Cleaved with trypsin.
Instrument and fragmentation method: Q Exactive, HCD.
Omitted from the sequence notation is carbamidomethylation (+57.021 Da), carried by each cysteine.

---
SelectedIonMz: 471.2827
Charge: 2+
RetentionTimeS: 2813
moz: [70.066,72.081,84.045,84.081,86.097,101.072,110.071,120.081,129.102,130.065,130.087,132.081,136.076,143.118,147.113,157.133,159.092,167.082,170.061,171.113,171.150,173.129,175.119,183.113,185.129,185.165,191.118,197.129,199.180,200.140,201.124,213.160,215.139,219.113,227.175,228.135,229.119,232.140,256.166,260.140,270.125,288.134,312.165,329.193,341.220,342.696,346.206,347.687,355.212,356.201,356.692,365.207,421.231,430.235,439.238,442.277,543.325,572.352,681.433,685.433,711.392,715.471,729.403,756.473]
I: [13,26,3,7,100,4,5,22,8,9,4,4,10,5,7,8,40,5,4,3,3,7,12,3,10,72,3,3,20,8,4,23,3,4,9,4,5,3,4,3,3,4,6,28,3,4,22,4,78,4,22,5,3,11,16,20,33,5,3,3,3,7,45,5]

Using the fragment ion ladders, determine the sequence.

A precursor at m/z 471.2827 with charge 2+ means a neutral mass of 940.551 Da.

y series read C-terminus first; origin at water plus a proton (19.018):
y1 175.119: +156.101 = R
y2 232.140: +57.021 = G
y3 329.193: +97.053 = P
y4 442.277: +113.084 = L/I
y5 543.325: +101.048 = T
y6 729.403: +186.078 = W
Taking the last y ion from MH+ leaves 212.16 = possibly L/I + V (order not shown)

What the steps support is [gap 212.16]WTLPGR; they leave the rest open. L stands for leucine or isoleucine, which have the same mass.

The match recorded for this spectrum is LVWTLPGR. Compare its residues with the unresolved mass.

212.16 Da is LV, whose residues add up to 212.152.
Whole peptide: calculated 940.549 Da, measured 940.551.

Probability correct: 99%
Identified fragments: {"175.119": "y1 +R", "232.140": "y2 +G", "329.193": "y3 +P", "442.277": "y4 +L", "543.325": "y5 +T", "729.403": "y6 +W", "365.207": "y6^2", "213.160": "b2 +LV", "312.165": "y3-NH3", "711.392": "y6-H2O", "356.201": "y6-H2O^2", "356.692": "y6-NH3^2", "185.165": "a2", "197.129": "internal-TL-H2O", "215.139": "internal-TL", "260.140": "internal-WT-CO", "270.125": "internal-WT-H2O", "288.134": "internal-WT", "70.066": "immonium P", "72.081": "immonium V", "86.097": "immonium L/I", "159.092": "immonium W"}
Likely co-fragmented peptide: IAALNILGR, 2+, precursor 470.80. Ions: b2 185.129, b3 256.166, y5 572.352, y6 685.433, y7 756.473